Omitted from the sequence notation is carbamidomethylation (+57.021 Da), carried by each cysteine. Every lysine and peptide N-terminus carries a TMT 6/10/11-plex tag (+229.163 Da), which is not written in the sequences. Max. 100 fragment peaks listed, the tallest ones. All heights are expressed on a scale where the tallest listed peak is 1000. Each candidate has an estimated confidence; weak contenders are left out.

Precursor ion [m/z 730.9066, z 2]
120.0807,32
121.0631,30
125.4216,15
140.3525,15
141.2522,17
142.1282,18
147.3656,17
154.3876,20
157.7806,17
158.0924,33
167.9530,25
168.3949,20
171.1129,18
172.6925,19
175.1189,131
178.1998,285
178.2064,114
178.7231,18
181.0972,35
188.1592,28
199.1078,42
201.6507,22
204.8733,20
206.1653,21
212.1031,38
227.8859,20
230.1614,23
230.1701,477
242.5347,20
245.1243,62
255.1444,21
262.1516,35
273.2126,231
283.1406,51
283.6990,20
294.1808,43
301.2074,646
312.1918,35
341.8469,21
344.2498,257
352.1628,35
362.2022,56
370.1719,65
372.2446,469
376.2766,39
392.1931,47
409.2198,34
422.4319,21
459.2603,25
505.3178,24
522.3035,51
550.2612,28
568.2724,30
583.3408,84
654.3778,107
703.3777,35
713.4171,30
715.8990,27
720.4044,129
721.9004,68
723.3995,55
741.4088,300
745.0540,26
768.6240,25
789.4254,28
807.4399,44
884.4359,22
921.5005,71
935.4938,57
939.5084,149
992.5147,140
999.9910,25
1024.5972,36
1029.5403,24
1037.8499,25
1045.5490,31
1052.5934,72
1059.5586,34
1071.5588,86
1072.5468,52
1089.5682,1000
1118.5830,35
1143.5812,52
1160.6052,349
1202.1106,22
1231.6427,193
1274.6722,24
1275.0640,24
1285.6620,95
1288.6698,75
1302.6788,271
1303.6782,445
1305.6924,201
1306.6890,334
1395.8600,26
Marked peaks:
- 175.1189: y1
- 262.1516: y2
- 409.2198: y3
- 522.3035: y4
- 720.4044: y6
- 807.4399: y7
- 935.4938: y9
- 992.5147: y10
- 1089.5682: y11
- 1160.6052: y12
- 301.2074: b1
- 372.2446: b2
- 583.3408: b5
- 654.3778: b6
- 741.4088: b7
- 939.5084: b9
- 1052.5934: b10
- 158.0924: y1-NH3
- 245.1243: y2-NH3
- 392.1931: y3-NH3
- 703.3777: y6-NH3
- 789.4254: y7-H2O
- 1071.5588: y11-H2O
- 1072.5468: y11-NH3
- 1143.5812: y12-NH3
- 723.3995: b7-H2O
- 921.5005: b9-H2O
- 273.2126: a1
- 344.2498: a2
- 713.4171: a7
- 1024.5972: a10
- 721.9004: p-H2O++
- 171.1129: int(PT-CO)
- 181.0972: int(PT-H2O)
- 199.1078: int(PT)
- 212.1031: int(PGG)
- 283.1406: int(APGG)
- 294.1808: int(PTI-H2O)
- 312.1918: int(PTI)
- 370.1719: int(PGGAS)
- 459.2603: int(PTIF)
- 120.0807: imm. F
- 230.1701: whole tag
Top hit: AAPGGASPTIFSR
Estimated confidence: confident, 99%
Mods: only the fixed ones
Cleavages seen: 11 of 12
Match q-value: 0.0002
Species: Mus musculus
Order not fixed by the main ion series: P8-T9

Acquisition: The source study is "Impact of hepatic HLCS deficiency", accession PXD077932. The biological material was derived from Mus musculus. Conditions of this sample: run type: fraction series; material: liver; genotype: Hlcs floxed; time: 24 h fasted; tmt mix: eGFP-injected control and iCre-injected Hlcs liver knockout; fraction: 2. Enzymatic digestion was performed using trypsin. Tandem mass spectra were obtained on Orbitrap Fusion Lumos by means of HCD fragmentation.